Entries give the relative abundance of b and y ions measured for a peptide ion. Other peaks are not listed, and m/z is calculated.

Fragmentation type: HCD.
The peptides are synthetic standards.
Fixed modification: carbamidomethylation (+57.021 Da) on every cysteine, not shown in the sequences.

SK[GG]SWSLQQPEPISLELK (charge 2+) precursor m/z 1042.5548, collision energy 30
147.113 [3] <y1+>
260.197 [10] <y2+>
330.177 [17] <b2+>
389.239 [8] <y3+>
417.209 [15] <b3+>
502.324 [7] <y4+>
589.356 [23] <y5+>
603.289 [8] <b4+>
643.312 [2] <b10++>
690.321 [7] <b5+>
702.440 [2] <y6+>
748.381 [2] <b12++>
799.492 [48] <y7+>
803.405 [13] <b6+>
928.535 [4] <y8+>
931.463 [14] <b7+>
1025.588 [100] <y9+>
1059.522 [22] <b8+>
1153.646 [11] <y10+>
1281.705 [13] <y11+>
1285.617 [6] <b10+>
1394.789 [10] <y12+>
1481.821 [16] <y13+>
1495.754 [2] <b12+>
1667.900 [7] <y14+>
1754.932 [9] <y15+>

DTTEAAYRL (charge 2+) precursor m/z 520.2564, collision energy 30
132.102 [11] <y1+>
217.082 [20] <b2+>
288.203 [8] <y2+>
412.219 [7] <y7++>
447.172 [4] <b4+>
451.266 [21] <y3+>
518.209 [4] <b5+>
522.303 [47] <y4+>
593.341 [100] <y5+>
722.383 [54] <y6+>
823.431 [52] <y7+>
908.411 [3] <b8+>

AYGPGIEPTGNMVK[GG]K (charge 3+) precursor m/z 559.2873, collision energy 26
147.113 [7] <y1+>
235.108 [28] <b2+>
244.663 [1] <y3++>
292.129 [15] <b3+>
310.183 [3] <y4++>
367.205 [3] <y5++>
389.251 [15] <y2+>
395.716 [3] <y6++>
446.203 [4] <b5+>
488.319 [22] <y3+>
494.766 [35] <y8++>
559.287 [53] <b6+>
615.829 [2] <y10++>
619.360 [12] <y4+>
644.340 [4] <y11++>
688.330 [10] <b7+>
692.866 [42] <y12++>
721.377 [100] <y13++>
733.403 [7] <y5+>
790.424 [14] <y6+>
802.909 [6] <y14++>
891.472 [6] <y7+>
943.452 [2] <b10+>
988.524 [30] <y8+>
1057.495 [4] <b11+>
1117.567 [10] <y9+>
1287.673 [1] <y11+>

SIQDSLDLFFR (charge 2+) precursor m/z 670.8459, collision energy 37
175.119 [34] <y1+>
201.123 [31] <b2+>
322.187 [28] <y2+>
329.182 [6] <b3+>
444.209 [3] <b4+>
469.256 [40] <y3+>
582.340 [100] <y4+>
697.367 [64] <y5+>
810.451 [26] <y6+>
897.483 [76] <y7+>
1012.510 [70] <y8+>
1140.568 [48] <y9+>

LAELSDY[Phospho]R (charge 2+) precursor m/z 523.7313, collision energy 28
175.119 [5] <y1+>
185.128 [69] <b2+>
310.607 [19] <y4++>
314.171 [45] <b3+>
367.149 [3] <y5++>
418.149 [46] <y2+>
427.255 [5] <b4+>
431.671 [3] <y6++>
467.189 [3] <y7++>
533.176 [19] <y3+>
620.208 [100] <y4+>
733.292 [76] <y5+>
862.334 [70] <y6+>
933.371 [53] <y7+>

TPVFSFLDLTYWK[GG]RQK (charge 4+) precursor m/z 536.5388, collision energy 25
147.113 [2] <y1+>
298.176 [1] <b3+>
412.900 [4] <y8+++>
430.248 [3] <y5++>
445.245 [6] <b4+>
488.937 [5] <y10+++>
511.780 [12] <y6++>
532.277 [11] <b5+>
562.304 [37] <y7++>
618.846 [32] <y8++>
673.410 [6] <y4+>
676.359 [100] <y9++>
679.345 [30] <b6+>
732.902 [22] <y10++>
792.429 [4] <b7+>
849.952 [2] <y12++>
859.490 [2] <y5+>
907.456 [12] <b8+>

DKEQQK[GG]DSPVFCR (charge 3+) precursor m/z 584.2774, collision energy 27
175.119 [2] <y1+>
244.129 [8] <b2+>
335.150 [6] <y2+>
339.673 [50] <y5++>
373.172 [6] <b3+>
383.189 [10] <y6++>
436.217 [6] <b6++>
482.218 [39] <y3+>
493.731 [14] <b7++>
501.230 [9] <b4+>
537.247 [17] <b8++>
561.772 [11] <y8++>
581.286 [21] <y4+>
585.773 [3] <b9++>
625.801 [3] <y9++>
629.289 [12] <b5+>
635.307 [4] <b10++>
678.339 [100] <y5+>
689.830 [1] <y10++>
708.841 [1] <b11++>
754.352 [6] <y11++>
765.371 [32] <y6+>
871.427 [4] <b6+>
880.398 [23] <y7+>
986.454 [7] <b7+>
1073.486 [16] <b8+>
1122.536 [1] <y8+>

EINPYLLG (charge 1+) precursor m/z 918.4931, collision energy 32
189.123 [8] <y2+>
243.134 [46] <b2+>
302.207 [16] <y3+>
357.177 [100] <b3+>
454.230 [49] <b4+>
465.271 [8] <y4+>
562.324 [73] <y5+>
617.293 [75] <b5+>
676.366 [8] <y6+>
730.377 [60] <b6+>
843.461 [16] <b7+>

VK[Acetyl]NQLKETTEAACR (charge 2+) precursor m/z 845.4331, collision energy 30
175.119 [15] <y1+>
270.181 [56] <b2+>
335.150 [12] <y2+>
384.224 [22] <b3+>
406.187 [11] <y3+>
477.224 [32] <y4+>
512.283 [34] <b4+>
533.253 [3] <y9++>
606.266 [8] <y5+>
625.367 [22] <b5+>
653.825 [4] <y11++>
707.314 [17] <y6+>
710.846 [57] <y12++>
795.899 [57] <y13++>
808.362 [50] <y7+>
882.504 [18] <b7+>
937.404 [81] <y8+>
1065.499 [100] <y9+>
1178.583 [50] <y10+>
1213.642 [4] <b10+>
1306.642 [23] <y11+>
1420.685 [49] <y12+>

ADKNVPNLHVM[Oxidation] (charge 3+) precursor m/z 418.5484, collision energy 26
166.053 [62] <y1+>
187.071 [8] <b2+>
265.122 [15] <y2+>
313.169 [3] <b6++>
315.166 [13] <b3+>
363.684 [96] <y6++>
402.181 [20] <y3+>
429.209 [42] <b4+>
495.262 [7] <b9++>
515.265 [24] <y4+>
528.278 [72] <b5+>
534.287 [20] <y9++>
591.800 [31] <y10++>
629.308 [57] <y5+>
726.360 [100] <y6+>
825.429 [4] <y7+>
939.472 [5] <y8+>